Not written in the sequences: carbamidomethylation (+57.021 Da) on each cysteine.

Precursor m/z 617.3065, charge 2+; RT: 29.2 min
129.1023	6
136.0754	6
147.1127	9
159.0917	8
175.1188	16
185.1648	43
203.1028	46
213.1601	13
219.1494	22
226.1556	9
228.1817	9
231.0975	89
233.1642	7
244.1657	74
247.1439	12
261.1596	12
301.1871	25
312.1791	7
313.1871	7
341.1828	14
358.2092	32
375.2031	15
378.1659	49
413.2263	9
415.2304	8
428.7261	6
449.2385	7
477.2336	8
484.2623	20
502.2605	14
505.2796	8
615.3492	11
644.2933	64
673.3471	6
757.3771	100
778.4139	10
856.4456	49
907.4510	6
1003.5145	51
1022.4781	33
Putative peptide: TEFVLCATHR
ID confidence: near certain
Modifications: only the fixed ones | Monoisotopic mass: 1232.5972 Da | Precursor error: +1.0 ppm | Matched intensity: 67% | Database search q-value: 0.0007
Peak identities: y6 = 757.3771, b2 = 231.0975, y5 = 644.2933, y8 = 1003.5145, b3 = 378.1659, y7 = 856.4456, a2 = 203.1028, internal-VL-CO = 185.1648, internal-FV-CO = 219.1494, y4 = 484.2623, y1 = 175.1188, y8^2 = 502.2605, internal-VL = 213.1601, internal-FV = 247.1439, y3 = 413.2263, b4 = 477.2336, y2 = 312.1791, a4 = 449.2385, y7^2 = 428.7261

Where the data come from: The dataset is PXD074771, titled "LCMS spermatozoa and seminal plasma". The sample was taken from Equus caballus. Recorded for this sample: material: spermatozoa (semen pellet). Digestion enzyme: trypsin. Acquisition details: instrument Q Exactive HF, fragmentation HCD.